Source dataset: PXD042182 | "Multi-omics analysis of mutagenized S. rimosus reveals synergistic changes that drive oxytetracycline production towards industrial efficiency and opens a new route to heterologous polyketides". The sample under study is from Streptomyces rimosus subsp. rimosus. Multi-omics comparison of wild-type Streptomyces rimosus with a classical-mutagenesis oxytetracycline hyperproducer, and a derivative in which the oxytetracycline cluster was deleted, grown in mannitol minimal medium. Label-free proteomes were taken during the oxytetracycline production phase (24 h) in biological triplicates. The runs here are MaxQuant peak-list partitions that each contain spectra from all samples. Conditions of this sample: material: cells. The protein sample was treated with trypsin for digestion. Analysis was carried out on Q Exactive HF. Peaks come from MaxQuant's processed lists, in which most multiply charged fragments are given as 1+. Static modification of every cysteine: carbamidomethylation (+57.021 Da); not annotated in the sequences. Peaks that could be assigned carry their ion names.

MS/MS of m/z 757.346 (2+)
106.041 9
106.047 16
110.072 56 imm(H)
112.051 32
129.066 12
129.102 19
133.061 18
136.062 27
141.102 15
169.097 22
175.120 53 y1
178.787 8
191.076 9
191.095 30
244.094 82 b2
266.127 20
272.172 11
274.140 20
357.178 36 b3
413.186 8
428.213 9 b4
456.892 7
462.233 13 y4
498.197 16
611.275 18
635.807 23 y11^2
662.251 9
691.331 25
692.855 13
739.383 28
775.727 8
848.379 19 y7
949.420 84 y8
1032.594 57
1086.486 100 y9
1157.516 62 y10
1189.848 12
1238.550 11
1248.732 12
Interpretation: DQLAHTEQESAER
Match confidence: firm, 99%
Close rivals: -
Modified residues: none; Calculated mass: 1512.6805 Da; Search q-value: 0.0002; From protein: Phosphoserine phosphatase RsbU (rsbU1, A0ABY3YRT9); Position in protein: 589-601; Taxon: Streptomyces rimosus; Measured neutral mass: 1512.677 Da; Order taken from the database: D1-Q2, E7-E9, S10-E12